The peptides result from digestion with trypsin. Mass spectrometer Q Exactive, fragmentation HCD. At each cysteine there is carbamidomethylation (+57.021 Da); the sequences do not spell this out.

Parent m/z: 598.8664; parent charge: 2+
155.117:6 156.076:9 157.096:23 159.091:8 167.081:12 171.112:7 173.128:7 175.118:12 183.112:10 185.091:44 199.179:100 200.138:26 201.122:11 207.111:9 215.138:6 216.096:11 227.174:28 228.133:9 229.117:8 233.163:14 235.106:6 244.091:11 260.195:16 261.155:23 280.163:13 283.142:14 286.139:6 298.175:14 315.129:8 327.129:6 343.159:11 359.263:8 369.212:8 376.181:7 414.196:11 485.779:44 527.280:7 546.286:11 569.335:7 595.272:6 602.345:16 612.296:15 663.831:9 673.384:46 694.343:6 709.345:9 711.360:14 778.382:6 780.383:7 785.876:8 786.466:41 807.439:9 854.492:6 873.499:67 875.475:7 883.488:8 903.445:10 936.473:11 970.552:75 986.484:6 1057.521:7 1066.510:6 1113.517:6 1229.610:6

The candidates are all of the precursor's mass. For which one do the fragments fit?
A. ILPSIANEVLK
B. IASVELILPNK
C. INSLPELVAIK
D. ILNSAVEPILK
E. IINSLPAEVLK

A = ILPSIANEVLK.

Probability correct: 99%
Matched peaks: int(PS-CO) = 157.096, int(PS-H2O) = 167.081, int(SI-CO) = 173.128, int(SI-H2O) = 183.112, int(PS) = 185.091, a(2) = 199.179, int(SI) = 201.122, int(NE-CO) = 216.096, b(2) = 227.174, int(EV) = 229.117, int(NE) = 244.091, y(2) = 260.195, int(LPS-H2O) = 280.163, int(LPS) = 298.175, int(ANE) = 315.129, int(NEV) = 343.159, y(3) = 359.263, int(PSIA) = 369.212, int(ANEV) = 414.196, y(9)^2+ = 485.779, y(5) = 602.345, int(PSIANE) = 612.296, y(6) = 673.384, y(7) = 786.466, y(8) = 873.499, y(9) = 970.552